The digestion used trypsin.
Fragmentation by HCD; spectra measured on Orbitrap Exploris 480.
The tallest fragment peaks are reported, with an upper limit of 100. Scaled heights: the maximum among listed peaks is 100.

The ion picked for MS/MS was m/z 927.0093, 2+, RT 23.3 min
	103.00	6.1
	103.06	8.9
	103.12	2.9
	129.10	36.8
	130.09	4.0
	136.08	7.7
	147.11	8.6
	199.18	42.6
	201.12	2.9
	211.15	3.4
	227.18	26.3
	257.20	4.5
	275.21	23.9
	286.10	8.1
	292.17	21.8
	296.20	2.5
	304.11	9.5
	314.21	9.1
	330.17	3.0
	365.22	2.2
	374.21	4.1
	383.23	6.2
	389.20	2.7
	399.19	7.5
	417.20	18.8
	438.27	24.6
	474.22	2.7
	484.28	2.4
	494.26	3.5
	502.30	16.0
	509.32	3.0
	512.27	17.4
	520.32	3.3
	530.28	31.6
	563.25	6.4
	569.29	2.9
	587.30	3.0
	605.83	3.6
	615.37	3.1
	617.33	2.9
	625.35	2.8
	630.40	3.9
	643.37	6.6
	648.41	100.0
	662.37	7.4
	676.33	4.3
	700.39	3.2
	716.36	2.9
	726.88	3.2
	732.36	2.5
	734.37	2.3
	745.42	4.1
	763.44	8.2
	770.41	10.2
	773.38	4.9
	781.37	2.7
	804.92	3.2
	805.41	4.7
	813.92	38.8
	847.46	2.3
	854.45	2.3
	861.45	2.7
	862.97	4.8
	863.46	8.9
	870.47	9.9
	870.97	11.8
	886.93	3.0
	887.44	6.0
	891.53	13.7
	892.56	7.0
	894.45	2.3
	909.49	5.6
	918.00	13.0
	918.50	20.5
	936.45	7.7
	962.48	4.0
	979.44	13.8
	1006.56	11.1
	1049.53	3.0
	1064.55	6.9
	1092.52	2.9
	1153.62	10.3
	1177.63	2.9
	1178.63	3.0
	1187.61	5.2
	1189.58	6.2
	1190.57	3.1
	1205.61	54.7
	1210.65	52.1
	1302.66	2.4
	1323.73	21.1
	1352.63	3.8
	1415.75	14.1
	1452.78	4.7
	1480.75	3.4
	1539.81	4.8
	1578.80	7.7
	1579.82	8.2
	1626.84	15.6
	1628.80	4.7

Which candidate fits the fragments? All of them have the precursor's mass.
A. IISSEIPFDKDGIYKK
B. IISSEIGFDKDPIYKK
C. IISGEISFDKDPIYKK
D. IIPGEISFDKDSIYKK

Select B (IISSEIGFDKDPIYKK).

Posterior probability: 0.99
Assigned peaks:
648.41 y5
1205.61 b11
1210.65 y10
199.18 a2
813.92 y14++
129.10 y1-H2O
530.28 b5
227.18 b2
438.27 y3
275.21 y2
292.17 int(YK)
1323.73 y11
918.50 p-NH3++
417.20 int(ISSE)
512.27 b5-H2O
1626.84 y14
1415.75 b13
891.53 y7
918.00 p-H2O++
870.97 y15++ iso1
1006.56 y8
1153.62 y9
770.41 y13++
870.47 y15++
304.11 int(SSE)
314.21 b3
147.11 y1
763.44 y6
1579.82 b14 iso1
286.10 int(SSE-H2O)
1578.80 b14
136.08 imm(Y)
662.37 y11++
643.37 b6
383.23 b4-H2O
1187.61 b11-H2O
1539.81 y13
805.41 y14-NH3++
1452.78 y12
257.20 y2-H2O
745.42 y6-H2O
374.21 int(PIY)
130.09 y1-NH3
962.48 b9
605.83 y10++
211.15 int(PI)
700.39 b7
804.92 y14-H2O++
615.37 a6
330.17 int(SEI)
201.12 int(IS)
625.35 b6-H2O
296.20 b3-H2O
1302.66 b12
847.46 b8